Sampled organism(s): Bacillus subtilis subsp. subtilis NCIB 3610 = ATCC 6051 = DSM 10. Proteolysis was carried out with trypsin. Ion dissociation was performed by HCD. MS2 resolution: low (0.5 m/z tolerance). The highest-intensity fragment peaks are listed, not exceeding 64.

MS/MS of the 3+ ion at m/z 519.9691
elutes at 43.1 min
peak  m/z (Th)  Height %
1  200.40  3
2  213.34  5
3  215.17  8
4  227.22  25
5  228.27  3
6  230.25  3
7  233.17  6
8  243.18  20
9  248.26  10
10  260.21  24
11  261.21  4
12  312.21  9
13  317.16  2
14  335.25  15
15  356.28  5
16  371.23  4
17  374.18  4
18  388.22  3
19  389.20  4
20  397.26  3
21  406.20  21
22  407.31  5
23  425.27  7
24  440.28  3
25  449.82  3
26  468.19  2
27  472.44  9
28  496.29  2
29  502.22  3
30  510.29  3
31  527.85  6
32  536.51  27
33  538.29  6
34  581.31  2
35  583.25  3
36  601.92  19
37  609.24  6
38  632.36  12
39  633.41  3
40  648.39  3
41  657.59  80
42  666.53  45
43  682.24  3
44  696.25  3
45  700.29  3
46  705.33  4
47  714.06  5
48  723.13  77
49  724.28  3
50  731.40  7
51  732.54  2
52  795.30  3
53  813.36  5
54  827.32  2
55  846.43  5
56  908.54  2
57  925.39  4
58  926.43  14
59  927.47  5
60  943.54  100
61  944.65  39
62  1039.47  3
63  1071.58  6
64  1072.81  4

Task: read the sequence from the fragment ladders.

The precursor sits at m/z 519.9691 with charge 3+, so the neutral mass is 1556.885 Da.

Series: y; read from: C-terminus; start: water plus a proton (19.018):
y2 248.26: +229.24 = possibly D + N, or K/Q + T (order not shown)
y3 335.25: +86.99 = S
y4 406.20: +70.95 = A
y6 632.36: +226.16 = possibly E + P, or L/I + L/I (order not shown)
y7 731.40: +99.04 = V
y8 846.43: +115.03 = D
y9 943.54: +97.11 = P
y10 1071.58: +128.04 = K/Q
Subtracting the last y ion from MH+: 486.31 = residues not identified by this step

b ladder (N-terminus first), start = proton (1.007):
b2 227.22: +226.21 = possibly E + P, or L/I + L/I (order not shown)
b3 356.28: +129.06 = E
b? 827.32: +471.04 = residues not identified by this step
b? 926.43: +99.11 = V
b? 1039.47: +113.04 = L/I

Between the cleavages of b 356.28 and y 1071.58, by the precursor mass: 131.04 = M
Between the cleavages of b 1039.47 and y 406.20, by the precursor mass: 113.23 = L/I

Together the steps give [gap 226.21]EM(K/Q)PDVLLAS[gap 229.24], with each open stretch written as its mass. Leu and Ile weigh the same, so both are written L.

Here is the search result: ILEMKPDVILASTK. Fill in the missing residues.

226.21 = IL (calculated 226.168)
229.24 = TK (calculated 229.143)
Peptide mass: 1556.885 Da (calculated).

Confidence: confident
Labelled peaks:
943.54  y9+
723.13  y13++
666.53  y12++
944.65  y9+ isotope
536.51  y10++
227.22  b2+
260.21  y5++
406.20  y4+
601.92  y11++
335.25  y3+
926.43  b8+
632.36  y6+
248.26  y2+
472.44  y9++
731.40  y7+
1071.58  y10+
356.28  b3+
927.47  b8+ isotope
846.43  y8+
407.31  y4+ isotope
389.20  y4-NH3+
502.22  y5-NH3+
1039.47  b9+
633.41  y6+ isotope
388.22  y4-H2O+
732.54  y7+ isotope
827.32  b7+